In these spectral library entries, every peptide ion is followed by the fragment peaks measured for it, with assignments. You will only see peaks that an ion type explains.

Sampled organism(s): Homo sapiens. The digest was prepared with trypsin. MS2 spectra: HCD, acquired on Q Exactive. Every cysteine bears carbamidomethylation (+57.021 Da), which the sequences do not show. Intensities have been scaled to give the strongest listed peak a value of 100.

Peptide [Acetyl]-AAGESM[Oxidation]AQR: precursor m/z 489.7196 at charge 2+
101.071 9 Imm-Q
102.055 20 Imm-E
114.055 14 b1+
129.066 28 internal AG
159.076 12 internal GE-CO
175.119 67 y1+
185.092 62 b2+
187.071 29 internal GE
242.113 35 b3+
258.108 19 internal AGE
303.177 19 y2+
304.645 12 y5++
371.156 8 b4+
374.214 38 y3+
388.670 8 y7-H2O++
457.251 14 y4-CH4SO+
521.249 22 y4+
544.283 75 y5-CH4SO+
608.281 100 y5+
673.325 27 y6-CH4SO+
719.313 7 y6-H2O+
730.346 67 y7-CH4SO+
737.323 27 y6+
776.334 6 y7-H2O+
794.344 63 y7+
801.383 23 y8-CH4SO+
865.382 16 y8+
Estimated probability: 99%

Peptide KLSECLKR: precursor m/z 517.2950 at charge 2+
101.108 4 a1+
102.055 1 Imm-E
158.092 1 y1-NH3+
175.119 19 y1+
214.191 2 a2+
224.176 4 b2-H2O+
225.160 3 b2-NH3+
242.186 6 b2+
303.214 2 y2+
377.113 2 internal SEC
396.705 5 y6++
416.297 3 y3+
444.245 4 y7-H2O++
453.248 4 y7++
490.196 1 internal LSEC
508.290 5 p-H2O++
508.782 14 p-NH3++
576.328 11 y4+
705.370 9 y5+
731.371 2 b6+
774.392 4 y6-H2O+
775.377 5 y6-NH3+
792.401 100 y6+
859.468 3 b7+
887.474 3 y7-H2O+
888.462 3 y7-NH3+
905.486 60 y7+
Estimated probability: 99%